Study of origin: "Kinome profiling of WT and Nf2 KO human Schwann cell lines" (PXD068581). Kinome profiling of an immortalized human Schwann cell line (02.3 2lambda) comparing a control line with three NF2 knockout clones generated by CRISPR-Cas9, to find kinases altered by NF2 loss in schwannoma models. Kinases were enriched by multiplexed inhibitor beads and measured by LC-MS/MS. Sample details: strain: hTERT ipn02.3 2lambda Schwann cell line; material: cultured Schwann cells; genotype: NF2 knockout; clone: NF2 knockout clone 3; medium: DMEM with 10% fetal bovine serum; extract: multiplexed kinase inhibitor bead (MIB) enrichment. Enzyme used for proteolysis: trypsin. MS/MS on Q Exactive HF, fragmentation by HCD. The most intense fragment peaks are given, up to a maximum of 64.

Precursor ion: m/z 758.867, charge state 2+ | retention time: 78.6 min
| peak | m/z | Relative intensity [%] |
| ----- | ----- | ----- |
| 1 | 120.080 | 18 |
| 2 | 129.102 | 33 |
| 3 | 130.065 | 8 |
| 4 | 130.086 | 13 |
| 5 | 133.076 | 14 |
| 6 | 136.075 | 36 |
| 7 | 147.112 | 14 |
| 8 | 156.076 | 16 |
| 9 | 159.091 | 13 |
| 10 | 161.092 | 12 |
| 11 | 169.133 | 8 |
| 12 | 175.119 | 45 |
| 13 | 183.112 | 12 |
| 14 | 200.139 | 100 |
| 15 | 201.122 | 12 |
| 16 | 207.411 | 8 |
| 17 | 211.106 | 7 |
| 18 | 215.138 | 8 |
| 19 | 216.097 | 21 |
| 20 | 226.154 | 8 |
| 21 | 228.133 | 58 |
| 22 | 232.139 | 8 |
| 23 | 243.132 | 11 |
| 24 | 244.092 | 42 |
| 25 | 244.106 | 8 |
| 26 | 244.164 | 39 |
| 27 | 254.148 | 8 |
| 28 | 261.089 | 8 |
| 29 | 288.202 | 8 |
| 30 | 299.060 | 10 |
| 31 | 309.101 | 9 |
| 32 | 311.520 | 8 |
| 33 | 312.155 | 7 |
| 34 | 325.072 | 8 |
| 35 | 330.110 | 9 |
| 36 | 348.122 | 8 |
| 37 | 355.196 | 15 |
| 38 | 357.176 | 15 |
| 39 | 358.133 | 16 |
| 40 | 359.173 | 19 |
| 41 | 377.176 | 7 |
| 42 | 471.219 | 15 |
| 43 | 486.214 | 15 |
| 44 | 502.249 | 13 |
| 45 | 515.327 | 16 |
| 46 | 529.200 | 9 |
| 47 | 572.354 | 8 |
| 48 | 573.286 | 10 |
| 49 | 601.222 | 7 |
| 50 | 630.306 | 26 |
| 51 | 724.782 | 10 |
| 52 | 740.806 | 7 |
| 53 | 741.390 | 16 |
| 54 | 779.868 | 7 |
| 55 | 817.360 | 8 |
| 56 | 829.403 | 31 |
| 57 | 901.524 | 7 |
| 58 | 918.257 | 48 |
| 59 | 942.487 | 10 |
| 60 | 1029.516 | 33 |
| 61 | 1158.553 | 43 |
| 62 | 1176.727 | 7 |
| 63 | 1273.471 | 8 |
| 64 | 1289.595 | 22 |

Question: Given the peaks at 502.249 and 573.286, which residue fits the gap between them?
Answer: Spacing 71.037 -> alanine (A), residue mass 71.037.

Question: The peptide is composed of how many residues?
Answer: 14 residues in total.

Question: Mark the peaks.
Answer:
147.11	y1
244.16	y2
502.25	y4
573.29	y5
630.31	y6
829.40	y8
942.49	y9
1029.52	y10
1158.55	y11
1289.60	y12
228.13	b2
359.17	b3
129.10	y1-H2O
130.09	y1-NH3
226.15	y2-H2O
355.20	y3-H2O
211.11	b2-NH3
200.14	a2
183.11	internal SL-H2O
201.12	internal SL
261.09	internal ME
330.11	internal MES-H2O
348.12	internal MES

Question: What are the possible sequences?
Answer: NLMESLAQGAEEPK
Estimated confidence: high

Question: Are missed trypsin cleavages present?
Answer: Zero missed sites.

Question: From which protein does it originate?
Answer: Mitogen-activated protein kinase kinase kinase 5 (MAP3K5, Q99683), residues 1068 to 1081.